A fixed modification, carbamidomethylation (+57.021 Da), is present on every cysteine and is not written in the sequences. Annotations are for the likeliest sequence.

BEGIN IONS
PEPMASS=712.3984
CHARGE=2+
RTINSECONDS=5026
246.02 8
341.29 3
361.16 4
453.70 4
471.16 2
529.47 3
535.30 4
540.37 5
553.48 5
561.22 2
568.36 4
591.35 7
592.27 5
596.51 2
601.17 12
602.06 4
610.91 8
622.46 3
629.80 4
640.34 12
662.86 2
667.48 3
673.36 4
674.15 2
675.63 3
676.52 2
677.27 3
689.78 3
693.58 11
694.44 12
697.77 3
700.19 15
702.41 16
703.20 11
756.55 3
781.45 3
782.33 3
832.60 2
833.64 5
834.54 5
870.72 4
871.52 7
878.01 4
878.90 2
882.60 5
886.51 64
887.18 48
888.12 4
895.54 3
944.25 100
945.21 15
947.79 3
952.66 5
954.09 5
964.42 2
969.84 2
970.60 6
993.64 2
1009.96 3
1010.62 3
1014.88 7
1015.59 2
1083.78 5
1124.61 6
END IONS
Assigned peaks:
529.47  y5
871.52  y8
970.60  y9
341.29  b4
553.48  b6
667.48  b7
895.54  b9
1124.61  b12
Plausible peptides:
- GALVIVNDLGGDFK(+6) (highly likely)
PTMs: a heavy SILAC label on K14
Molecular formula: C58[13C]6H104N16O20
Calculated monoisotopic mass: 1422.7814 Da
Error: +0.6 ppm
Share of listed intensity explained: 7%
Backbone bonds with an ion: 6 of 13
Taxon: Mus musculus
Measured neutral mass: 1422.782 Da

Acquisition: The material is from Mus musculus. Experimental condition: strain: TtT/GF; material: cultured cells; silac mix: vehicle (light) and TGFβ (heavy); fraction: fraction 3. Enzyme: trypsin. Acquisition instrument: LTQ Orbitrap. Fragment masses are of low resolution, good to about 0.5 m/z.